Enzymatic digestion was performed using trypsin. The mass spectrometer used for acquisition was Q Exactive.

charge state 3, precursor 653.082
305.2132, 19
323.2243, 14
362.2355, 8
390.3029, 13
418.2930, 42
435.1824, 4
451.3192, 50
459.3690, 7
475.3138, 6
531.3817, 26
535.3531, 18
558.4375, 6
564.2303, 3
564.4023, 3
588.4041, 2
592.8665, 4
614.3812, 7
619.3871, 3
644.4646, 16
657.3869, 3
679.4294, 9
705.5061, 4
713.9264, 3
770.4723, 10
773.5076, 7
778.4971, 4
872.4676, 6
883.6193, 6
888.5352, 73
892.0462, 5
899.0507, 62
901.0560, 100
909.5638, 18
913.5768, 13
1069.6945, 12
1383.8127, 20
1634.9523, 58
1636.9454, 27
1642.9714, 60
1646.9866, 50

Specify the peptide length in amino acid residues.
The peptide has 8 residues.

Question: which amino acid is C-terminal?
K (lysine).

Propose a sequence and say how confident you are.
(+304.21)-ILIEDWK(+304.21)K(+304.21)
ID confidence: 99%

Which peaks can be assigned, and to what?
305.2132: cleaved tag; 390.3029: a1; 418.2930: b1; 451.3192: y1; 531.3817: b2; 535.3531: y3^2; 592.8665: y4^2; 644.4646: b3; 657.3869: y5^2; 713.9264: y6^2; 770.4723: y7^2; 773.5076: b4; 883.6193: y2; 888.5352: b5; 1069.6945: y3

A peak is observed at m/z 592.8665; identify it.
At m/z 592.8665 the ion is y4^2, which denotes the last 4 residues (DWKK), charge 2+.

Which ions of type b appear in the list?
b1, b2, b3, b4 and b5.

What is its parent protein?
Glucosidase 2 subunit beta (PRKCSH, P14314), residues 143 to 150.

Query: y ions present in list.
y1, y2, y3, y4, y5, y6 and y7.